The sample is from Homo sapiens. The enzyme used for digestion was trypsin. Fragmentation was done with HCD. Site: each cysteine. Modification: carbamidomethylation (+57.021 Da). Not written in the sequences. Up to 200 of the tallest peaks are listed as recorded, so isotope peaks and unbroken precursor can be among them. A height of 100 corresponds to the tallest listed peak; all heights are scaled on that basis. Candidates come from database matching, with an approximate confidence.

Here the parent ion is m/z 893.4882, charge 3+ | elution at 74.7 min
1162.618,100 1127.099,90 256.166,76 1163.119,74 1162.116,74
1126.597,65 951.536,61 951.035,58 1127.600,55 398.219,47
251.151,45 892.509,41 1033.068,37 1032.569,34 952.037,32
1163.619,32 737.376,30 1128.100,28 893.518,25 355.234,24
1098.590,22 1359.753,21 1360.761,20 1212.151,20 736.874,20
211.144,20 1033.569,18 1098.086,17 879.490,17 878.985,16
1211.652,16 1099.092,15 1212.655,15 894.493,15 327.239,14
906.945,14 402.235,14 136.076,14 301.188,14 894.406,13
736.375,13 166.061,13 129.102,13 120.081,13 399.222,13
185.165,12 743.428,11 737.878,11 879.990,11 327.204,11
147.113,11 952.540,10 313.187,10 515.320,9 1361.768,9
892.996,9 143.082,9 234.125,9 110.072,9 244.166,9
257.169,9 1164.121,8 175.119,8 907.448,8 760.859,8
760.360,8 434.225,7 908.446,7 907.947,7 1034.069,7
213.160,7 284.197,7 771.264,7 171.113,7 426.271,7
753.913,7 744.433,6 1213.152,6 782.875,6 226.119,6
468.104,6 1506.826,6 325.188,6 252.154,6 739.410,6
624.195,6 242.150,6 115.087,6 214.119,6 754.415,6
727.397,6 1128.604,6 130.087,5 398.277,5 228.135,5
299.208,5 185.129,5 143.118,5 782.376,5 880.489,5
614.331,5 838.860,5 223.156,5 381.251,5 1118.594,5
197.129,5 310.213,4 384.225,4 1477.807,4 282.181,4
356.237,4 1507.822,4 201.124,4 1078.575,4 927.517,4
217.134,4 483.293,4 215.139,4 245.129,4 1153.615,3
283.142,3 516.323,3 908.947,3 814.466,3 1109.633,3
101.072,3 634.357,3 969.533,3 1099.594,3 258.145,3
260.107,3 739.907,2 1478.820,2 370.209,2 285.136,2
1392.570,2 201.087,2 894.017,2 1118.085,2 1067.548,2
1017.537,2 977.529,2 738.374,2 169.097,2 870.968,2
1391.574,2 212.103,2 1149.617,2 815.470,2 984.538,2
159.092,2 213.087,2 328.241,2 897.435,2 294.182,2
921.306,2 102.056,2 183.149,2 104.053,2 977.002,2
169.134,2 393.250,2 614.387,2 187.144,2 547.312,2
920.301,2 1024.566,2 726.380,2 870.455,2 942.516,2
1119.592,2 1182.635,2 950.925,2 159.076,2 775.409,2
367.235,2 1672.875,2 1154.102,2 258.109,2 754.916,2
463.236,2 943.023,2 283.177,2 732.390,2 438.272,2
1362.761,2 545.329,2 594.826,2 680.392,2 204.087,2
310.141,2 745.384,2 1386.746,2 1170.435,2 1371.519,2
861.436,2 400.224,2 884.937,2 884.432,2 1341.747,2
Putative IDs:
1) AALVAGMYPNLVHVDRENLVLTGPK at M+1 - probable, 90%
Modifications: none; Chemical formula: C120H197N33O34S; Bonds covered: 14 of 24
Interpreted peaks: y21^2 isotope = 1162.618, y20^2 isotope = 1127.099, b3 = 256.166, y21^2 2nd isotope = 1163.119, y21^2 = 1162.116, y20^2 = 1126.597, y17^2 isotope = 951.536, y17^2 = 951.035, y20^2 2nd isotope = 1127.600, y18^2 isotope = 1033.068, y18^2 = 1032.569, y17^2 2nd isotope = 952.037, y21^2 3rd isotope = 1163.619, y20^2 3rd isotope = 1128.100, b4 = 355.234, y19^2 isotope = 1098.590, y22^2 isotope = 1212.151, y18^2 2nd isotope = 1033.569, y19^2 = 1098.086, y22^2 = 1211.652, y19^2 2nd isotope = 1099.092, y22^2 2nd isotope = 1212.655, a4 = 327.239, y4 = 402.235, imm. Y = 136.076, y3 = 301.188, y1-18 = 129.102, int LV-28 = 185.165, int NLV = 327.204, y1 = 147.113, y17^2 3rd isotope = 952.540, y5 = 515.320, b2 = 143.082, imm. H = 110.072, y2 = 244.166, b3 isotope = 257.169, y18^2 3rd isotope = 1034.069, int LV = 213.160, int ALV = 284.197, int VA = 171.113, b5 = 426.271, y22^2 3rd isotope = 1213.152, int PNL = 325.188, y13^2 = 739.410, a2 = 115.087, y1-17 = 130.087, a5 = 398.277, int NL = 228.135, int AL = 185.129, int VA-28 = 143.118, b7 = 614.331, y20-17^2 isotope = 1118.594, int LT-18 = 197.129, y4-18 = 384.225, y13 = 1477.807, b4 isotope = 356.237, b6 = 483.293, int LT = 215.139, y5 isotope = 516.323, y10-17 = 1109.633, y19^2 3rd isotope = 1099.594, int AGM = 260.107, y13^2 isotope = 739.907, y13 isotope = 1478.820, y20-17^2 = 1118.085, int PN = 212.103, a4 isotope = 328.241, imm. E = 102.056, imm. M = 104.053, y6 = 614.387, int LT-28 = 187.144, y17-17^2 = 942.516, b12-18 = 1182.635, int TG = 159.076, y17-17^2 isotope = 943.023, y3-18 = 283.177